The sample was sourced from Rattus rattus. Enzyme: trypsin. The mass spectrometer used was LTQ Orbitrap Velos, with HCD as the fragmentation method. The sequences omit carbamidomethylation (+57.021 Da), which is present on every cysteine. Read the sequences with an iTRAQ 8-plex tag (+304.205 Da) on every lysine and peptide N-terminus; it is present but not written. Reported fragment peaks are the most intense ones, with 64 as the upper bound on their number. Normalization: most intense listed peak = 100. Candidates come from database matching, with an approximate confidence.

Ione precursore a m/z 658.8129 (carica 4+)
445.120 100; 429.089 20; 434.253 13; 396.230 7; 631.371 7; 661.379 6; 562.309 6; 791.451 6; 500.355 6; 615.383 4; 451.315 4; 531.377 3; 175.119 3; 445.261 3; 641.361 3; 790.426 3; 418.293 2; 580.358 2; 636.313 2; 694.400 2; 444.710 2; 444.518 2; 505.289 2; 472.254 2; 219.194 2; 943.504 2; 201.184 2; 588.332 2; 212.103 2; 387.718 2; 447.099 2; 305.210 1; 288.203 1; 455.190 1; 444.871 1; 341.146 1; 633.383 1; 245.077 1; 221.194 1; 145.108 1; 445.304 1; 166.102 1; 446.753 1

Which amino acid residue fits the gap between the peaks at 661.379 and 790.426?
Taking the difference yields 129.047, in agreement with glutamate (E), residue mass 129.043.

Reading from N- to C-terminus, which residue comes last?
Lysine (K)

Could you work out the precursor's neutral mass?
Subtract 1.00728 from the m/z and multiply the result by 4: 2631.222 Da.

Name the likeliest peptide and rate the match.
EAGVEM[Oxidation]DDEEDLSTPNEK
Confidence in the match: very high, 99%

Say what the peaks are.
intact tag: 305.210
PNE internal: 341.146
y4-NH3 2+: 387.718
y4 2+: 396.230
b1: 434.253
y5 2+: 446.753
y1: 451.315
b2: 505.289
b3: 562.309
y2: 580.358
a4: 633.383
b4: 661.379
y3: 694.400
b5: 790.426
y4: 791.451

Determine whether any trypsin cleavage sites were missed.
None present.

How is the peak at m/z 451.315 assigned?
Assignment for m/z 451.315: y1, i.e. the last residue (K), charge 1+.